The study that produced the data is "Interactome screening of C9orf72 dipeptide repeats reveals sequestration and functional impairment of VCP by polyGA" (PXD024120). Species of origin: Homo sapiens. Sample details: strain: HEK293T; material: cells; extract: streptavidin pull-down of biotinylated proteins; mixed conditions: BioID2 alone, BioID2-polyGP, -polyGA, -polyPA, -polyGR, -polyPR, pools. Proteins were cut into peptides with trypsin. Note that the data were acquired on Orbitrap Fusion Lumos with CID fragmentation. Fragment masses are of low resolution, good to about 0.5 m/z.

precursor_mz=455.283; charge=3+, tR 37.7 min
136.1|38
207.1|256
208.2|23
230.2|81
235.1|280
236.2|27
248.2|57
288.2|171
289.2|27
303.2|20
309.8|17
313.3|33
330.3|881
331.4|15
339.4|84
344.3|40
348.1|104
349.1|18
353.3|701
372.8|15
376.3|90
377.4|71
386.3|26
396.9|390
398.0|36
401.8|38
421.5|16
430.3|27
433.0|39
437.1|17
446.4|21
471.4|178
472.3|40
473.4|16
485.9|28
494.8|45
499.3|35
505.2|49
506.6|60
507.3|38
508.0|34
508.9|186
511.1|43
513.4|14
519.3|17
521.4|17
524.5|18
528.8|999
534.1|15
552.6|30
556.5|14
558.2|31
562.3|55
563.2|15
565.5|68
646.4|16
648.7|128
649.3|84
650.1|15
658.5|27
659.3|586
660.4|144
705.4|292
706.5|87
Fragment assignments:
| m/z | ion |
|---|---|
| 207.1 | a2 |
| 235.1 | b2 |
| 330.3 | y4²⁺ |
| 348.1 | b3 |
| 353.3 | b4²⁺ |
| 376.3 | y1 |
| 401.8 | b5²⁺ |
| 430.3 | b6²⁺ |
| 494.8 | b7²⁺ |
| 505.2 | y2 |
| 508.9 | y5²⁺ |
| 562.3 | y3 |
| 563.2 | y3 13C |
| 565.5 | y6²⁺ |
| 659.3 | y4 |
| 660.4 | y4 13C |
| 705.4 | b4 |
| 706.5 | b4 13C |
Sequence: SFLK(+229.16)PGEK(+229.16) (prob. 0.99)
Modifications: a TMT 6/10/11-plex tag on K4 and a TMT 6/10/11-plex tag on K8; Molecular formula: C58[13C]8H108N12[15N]2O16; Calculated monoisotopic mass: 1362.8277 Da; Share of listed intensity explained: 55%; Backbone bonds with an ion: 6 of 7; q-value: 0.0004; Organism: Homo sapiens; Measured neutral mass: 1362.827 Da